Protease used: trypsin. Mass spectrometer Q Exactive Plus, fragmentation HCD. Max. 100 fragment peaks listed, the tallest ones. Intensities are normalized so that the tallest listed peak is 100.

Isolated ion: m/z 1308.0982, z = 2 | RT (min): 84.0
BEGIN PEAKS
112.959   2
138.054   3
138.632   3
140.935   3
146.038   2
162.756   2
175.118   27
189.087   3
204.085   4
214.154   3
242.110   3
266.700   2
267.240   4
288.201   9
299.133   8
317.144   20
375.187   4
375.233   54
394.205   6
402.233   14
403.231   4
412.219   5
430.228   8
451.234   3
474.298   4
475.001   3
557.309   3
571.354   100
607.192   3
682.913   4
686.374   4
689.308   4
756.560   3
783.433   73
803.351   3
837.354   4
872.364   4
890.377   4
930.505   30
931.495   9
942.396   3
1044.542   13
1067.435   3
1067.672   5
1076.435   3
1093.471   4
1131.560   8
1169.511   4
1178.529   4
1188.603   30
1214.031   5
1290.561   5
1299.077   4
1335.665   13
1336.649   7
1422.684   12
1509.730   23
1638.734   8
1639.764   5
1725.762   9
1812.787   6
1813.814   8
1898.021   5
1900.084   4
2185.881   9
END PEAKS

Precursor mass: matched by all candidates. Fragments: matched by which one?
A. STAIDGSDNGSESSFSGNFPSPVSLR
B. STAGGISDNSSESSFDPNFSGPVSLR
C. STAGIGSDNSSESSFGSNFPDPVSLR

Candidate C: STAGIGSDNSSESSFGSNFPDPVSLR. A count of matched b and y ions gives 7 for A, 15 for B and 22 for C.

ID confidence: secure
Fragment assignments:
175.118 y1
189.087 b2
242.110 b3-H2O
288.201 y2
299.133 b4-H2O
317.144 b4
375.233 y3
402.233 a5
412.219 b5-H2O
430.228 b5
474.298 y4
571.354 y5
686.374 y6
689.308 b8
783.433 y7
803.351 b9
872.364 b10-H2O
890.377 b10
930.505 y8
1044.542 y9
1093.471 y21++
1131.560 y10
1169.511 y23-H2O++
1178.529 y23++
1188.603 y11
1299.077 p-H2O++
1335.665 y12
1422.684 y13
1509.730 y14